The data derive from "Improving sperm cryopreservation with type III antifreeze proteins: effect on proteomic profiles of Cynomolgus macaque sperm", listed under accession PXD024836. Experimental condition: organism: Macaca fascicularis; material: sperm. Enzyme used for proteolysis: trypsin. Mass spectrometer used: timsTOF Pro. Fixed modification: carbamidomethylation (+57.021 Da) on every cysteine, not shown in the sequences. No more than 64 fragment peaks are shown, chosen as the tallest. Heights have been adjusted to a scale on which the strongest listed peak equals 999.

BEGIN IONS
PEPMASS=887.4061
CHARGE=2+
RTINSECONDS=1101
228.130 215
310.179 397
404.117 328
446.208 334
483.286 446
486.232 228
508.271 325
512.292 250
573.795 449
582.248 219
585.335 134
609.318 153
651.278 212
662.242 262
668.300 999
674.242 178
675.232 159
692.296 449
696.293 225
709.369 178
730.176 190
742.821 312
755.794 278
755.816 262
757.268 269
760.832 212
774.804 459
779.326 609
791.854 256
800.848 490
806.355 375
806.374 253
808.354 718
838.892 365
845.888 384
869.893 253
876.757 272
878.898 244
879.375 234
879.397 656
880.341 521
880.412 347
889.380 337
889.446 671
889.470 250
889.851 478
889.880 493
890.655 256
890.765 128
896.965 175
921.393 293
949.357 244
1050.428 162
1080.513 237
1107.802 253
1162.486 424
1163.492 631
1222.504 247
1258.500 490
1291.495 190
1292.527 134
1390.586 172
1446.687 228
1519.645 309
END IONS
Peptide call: GVVQVENENHCDFVK
Conf.: low, 50%
Neutral mass: 1772.798 Da
Marked peaks:
y(4): 508.271
y(5): 668.300
y(9): 1162.486
y(11): 1390.586
b(5): 483.286
y(5)-NH3: 651.278
y(13)-NH3++: 800.848
b(13)-H2O++: 755.816
precursor-NH3++: 878.898